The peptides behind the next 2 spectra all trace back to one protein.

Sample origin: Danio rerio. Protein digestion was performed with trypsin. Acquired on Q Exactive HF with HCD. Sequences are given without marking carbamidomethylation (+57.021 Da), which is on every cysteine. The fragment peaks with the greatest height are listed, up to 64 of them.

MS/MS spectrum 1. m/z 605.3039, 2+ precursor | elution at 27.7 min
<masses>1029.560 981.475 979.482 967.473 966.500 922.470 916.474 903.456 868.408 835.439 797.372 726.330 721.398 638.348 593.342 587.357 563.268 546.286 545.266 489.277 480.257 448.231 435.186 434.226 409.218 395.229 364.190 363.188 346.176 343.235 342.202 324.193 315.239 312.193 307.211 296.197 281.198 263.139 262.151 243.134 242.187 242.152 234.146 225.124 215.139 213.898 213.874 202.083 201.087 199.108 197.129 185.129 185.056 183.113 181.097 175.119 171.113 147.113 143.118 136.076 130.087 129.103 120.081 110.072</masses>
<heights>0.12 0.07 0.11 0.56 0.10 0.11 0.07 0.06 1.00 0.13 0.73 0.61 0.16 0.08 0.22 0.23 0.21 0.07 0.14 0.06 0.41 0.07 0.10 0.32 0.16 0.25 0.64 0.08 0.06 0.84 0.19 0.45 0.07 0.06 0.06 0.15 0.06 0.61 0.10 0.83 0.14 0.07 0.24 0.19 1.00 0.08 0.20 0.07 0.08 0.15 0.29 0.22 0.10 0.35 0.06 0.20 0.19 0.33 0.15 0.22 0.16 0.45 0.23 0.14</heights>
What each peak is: y1 +K = 147.113, y2 +S = 234.146, y3 +E = 363.188, y4 +A = 434.226, y5 +E = 563.268, y6 +Y = 726.330, y7 +A = 797.372, y8 +A = 868.408, y9 +V = 967.473, b2 +EL = 243.134, b3 +V = 342.202, y1-H2O = 129.103, y1-NH3 = 130.087, b2-H2O = 225.124, b3-H2O = 324.193, b4-H2O = 395.229, a2 = 215.139, int VA-CO = 143.118, int VA = 171.113, int EA = 201.087, int VAA = 242.152, int AAYE = 435.186, Imm-Y = 136.076
Peptide: ELVAAYEAESK (99%)

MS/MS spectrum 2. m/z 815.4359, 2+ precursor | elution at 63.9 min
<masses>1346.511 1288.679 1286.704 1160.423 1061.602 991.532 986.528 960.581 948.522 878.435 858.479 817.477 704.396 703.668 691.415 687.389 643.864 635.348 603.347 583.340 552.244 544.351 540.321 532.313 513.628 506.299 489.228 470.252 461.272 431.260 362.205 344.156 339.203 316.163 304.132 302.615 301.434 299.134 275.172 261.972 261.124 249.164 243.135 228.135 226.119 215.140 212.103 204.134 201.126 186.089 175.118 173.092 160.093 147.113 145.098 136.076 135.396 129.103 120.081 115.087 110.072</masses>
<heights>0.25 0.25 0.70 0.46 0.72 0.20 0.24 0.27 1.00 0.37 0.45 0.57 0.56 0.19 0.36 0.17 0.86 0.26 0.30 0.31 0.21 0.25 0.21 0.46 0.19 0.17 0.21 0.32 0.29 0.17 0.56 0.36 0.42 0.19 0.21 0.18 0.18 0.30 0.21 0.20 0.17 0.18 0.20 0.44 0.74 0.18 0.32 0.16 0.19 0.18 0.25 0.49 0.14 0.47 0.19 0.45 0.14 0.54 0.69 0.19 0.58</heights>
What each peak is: y1 +K = 147.113, y2 +G = 204.134, y3 +A = 275.172, y4 +S = 362.205, y5 +V = 461.272, y6 +A = 532.313, y7 +A = 603.347, y8 +T = 704.396, y9 +L = 817.477, y10 +M = 948.522, y11 +L = 1061.602, y13 +PQ = 1286.704, y13++ = 643.864, b2 +AT = 173.092, b4 +GN = 344.156, y1-H2O = 129.103, y13-NH3++ = 635.348, b3-H2O = 212.103, b6-NH3 = 552.244, a2 = 145.098, a4 = 316.163, int LT = 215.140, int PQ = 226.119, int PQL = 339.203
Peptide: ATGNPQLMLTAAVSAGK (99%)

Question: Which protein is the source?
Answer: Chitinase, acidic.3 isoform X1 (chia.3, A0AC58GPZ0).

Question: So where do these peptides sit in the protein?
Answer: ELVAAYEAESK (161-171), ATGNPQLMLTAAVSAGK (172-188).

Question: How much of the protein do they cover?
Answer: Coverage by residue: 28 of 471 (6%).